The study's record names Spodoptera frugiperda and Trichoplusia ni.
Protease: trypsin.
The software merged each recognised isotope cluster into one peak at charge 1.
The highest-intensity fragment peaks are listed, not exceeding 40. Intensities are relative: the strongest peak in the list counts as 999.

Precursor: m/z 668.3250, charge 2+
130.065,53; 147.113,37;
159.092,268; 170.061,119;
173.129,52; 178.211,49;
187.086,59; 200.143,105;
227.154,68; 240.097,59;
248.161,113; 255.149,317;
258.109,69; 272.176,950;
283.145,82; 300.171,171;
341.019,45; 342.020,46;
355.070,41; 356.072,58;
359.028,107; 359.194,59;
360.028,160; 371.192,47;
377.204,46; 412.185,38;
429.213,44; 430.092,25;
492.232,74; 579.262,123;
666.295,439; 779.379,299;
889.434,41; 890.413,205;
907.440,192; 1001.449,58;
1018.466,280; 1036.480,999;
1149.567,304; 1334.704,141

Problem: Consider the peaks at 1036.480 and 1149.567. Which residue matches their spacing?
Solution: The gap is 113.087, which matches leucine or isoleucine (L/I), residue mass 113.084.

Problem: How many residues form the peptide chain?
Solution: Residues: 11.

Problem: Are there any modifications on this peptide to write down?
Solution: Modifications to report: none.

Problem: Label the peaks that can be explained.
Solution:
mz,ion
147.113,y1
159.092,immonium W
240.097,internal-EQ-H2O
248.161,y2
258.109,internal-EQ
272.176,a2
300.171,b2
359.194,y3-H2O
371.192,internal-IEQ
377.204,y3
429.213,b3
492.232,y4
579.262,y5
666.295,y6
779.379,y7
889.434,y8-H2O
890.413,y8-NH3
907.440,y8
1018.466,y9-H2O
1036.480,y9
1149.567,y10

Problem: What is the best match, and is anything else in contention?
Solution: {"WIEQLSSDETK": "99%"}

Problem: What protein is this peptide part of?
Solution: Thioredoxin, mitochondrial (LOC113496825, A0A7E5VUG8, Trichoplusia ni), residues 135 to 145.